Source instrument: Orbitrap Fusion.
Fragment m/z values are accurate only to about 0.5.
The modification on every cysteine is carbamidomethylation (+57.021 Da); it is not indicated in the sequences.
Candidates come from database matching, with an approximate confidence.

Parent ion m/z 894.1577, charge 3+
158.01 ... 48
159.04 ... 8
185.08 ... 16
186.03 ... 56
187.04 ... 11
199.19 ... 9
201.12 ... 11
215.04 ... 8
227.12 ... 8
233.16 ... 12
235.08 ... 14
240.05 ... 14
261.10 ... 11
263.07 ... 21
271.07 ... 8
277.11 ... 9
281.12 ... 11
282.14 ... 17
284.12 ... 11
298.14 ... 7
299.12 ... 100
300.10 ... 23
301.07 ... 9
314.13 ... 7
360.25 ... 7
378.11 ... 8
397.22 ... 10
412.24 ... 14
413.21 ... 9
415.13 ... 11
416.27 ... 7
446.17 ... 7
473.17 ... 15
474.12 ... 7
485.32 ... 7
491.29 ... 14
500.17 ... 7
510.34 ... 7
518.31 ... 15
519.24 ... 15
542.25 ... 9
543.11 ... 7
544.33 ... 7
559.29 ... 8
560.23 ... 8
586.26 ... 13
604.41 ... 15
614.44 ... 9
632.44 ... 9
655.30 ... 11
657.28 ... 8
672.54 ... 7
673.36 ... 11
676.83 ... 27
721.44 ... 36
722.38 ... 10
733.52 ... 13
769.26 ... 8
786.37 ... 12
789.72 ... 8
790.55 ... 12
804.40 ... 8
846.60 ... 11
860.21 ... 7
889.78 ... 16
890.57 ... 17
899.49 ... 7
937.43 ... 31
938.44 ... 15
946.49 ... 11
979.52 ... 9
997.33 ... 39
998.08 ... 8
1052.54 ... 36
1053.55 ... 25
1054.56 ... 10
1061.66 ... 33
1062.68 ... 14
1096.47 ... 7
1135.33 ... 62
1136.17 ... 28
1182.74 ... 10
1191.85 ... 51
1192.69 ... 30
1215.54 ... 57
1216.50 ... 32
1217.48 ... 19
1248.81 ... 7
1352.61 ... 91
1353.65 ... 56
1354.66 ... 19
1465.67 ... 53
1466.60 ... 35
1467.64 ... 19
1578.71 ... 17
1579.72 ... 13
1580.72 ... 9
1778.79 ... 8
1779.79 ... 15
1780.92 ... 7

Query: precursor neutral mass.
It is 2679.451 Da, since (m/z − 1.00728) × 3 gives that value.

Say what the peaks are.
185.08 -> y1, 284.12 -> y2, 397.22 -> y3, 199.19 -> y3(2+), 510.34 -> y4, 721.44 -> y6, 937.43 -> y8, 1052.54 -> y9, 1215.54 -> y10, 1352.61 -> y11, 676.83 -> y11(2+), 1465.67 -> y12, 1578.71 -> y13, 789.72 -> y13(2+), 846.60 -> y14(2+), 1778.79 -> y15, 889.78 -> y15(2+), 946.49 -> y16(2+), 997.33 -> y17(2+), 1061.66 -> y18(2+), 1135.33 -> y19(2+), 1191.85 -> y20(2+), 186.03 -> b2, 299.12 -> b3, 412.24 -> b4, 559.29 -> b5, 1182.74 -> y20-H2O(2+), 281.12 -> b3-H2O, 282.14 -> b3-NH3, 542.25 -> b5-NH3, 158.01 -> a2, 271.07 -> a3, 733.52 -> b13(2+) or y12(2+), 722.38 -> y6 isotope, 938.44 -> y8 isotope, 1053.55 -> y9 isotope, 1216.50 -> y10 isotope, 1353.65 -> y11 isotope, 1466.60 -> y12 isotope, 1579.72 -> y13 isotope

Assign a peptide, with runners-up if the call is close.
NAILFETISLIIHYDSEPNLLVR[Label:13C(6)15N(4)]
Reliability: firm
Alternatives: -

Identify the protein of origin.
AP-2 complex subunit alpha-1 (AP2A1, O95782), residues 307 to 329.

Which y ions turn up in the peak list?
y1, y2, y3, y4, y6, y8, y9, y10, y11, y12, y13, y14, y15, y16, y17, y18, y19 and y20.